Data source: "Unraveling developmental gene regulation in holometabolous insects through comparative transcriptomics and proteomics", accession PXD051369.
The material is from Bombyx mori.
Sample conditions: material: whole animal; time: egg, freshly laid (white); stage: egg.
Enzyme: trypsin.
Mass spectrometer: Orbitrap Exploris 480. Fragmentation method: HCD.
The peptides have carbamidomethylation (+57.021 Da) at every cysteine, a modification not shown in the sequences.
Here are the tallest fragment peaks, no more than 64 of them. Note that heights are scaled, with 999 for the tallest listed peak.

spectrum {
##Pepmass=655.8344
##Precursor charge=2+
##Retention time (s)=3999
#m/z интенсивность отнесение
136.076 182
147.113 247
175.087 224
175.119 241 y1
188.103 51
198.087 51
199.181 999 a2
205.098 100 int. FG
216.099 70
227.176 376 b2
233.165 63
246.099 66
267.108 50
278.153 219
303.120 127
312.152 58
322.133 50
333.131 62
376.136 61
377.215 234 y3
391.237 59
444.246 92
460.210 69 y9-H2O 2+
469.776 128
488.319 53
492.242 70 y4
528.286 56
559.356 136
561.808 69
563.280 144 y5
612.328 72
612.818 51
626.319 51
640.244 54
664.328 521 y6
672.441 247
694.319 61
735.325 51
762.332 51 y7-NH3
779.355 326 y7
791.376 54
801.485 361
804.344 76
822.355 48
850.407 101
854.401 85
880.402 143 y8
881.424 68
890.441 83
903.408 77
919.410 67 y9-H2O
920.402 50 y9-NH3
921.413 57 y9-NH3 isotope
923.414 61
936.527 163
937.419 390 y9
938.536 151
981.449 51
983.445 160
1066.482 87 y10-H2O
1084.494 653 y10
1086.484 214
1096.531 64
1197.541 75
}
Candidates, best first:
* IIFGTN[Deamidated]TADTTR (confidence 0.99)
Modifications: deamidation on N6
Chemical formula: C56H91N15O21
Calculated monoisotopic mass: 1309.6514 Da
Precursor mass error: +2.2 ppm
Cleavages seen: 9 of 11
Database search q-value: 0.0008
Source protein: Low molecular mass lipoprotein PBMHPC-21 (P09337)
Residues: 191-202
Organism: Bombyx mori
Observed mass: 1309.654 Da
Residues whose order the peaks leave open: none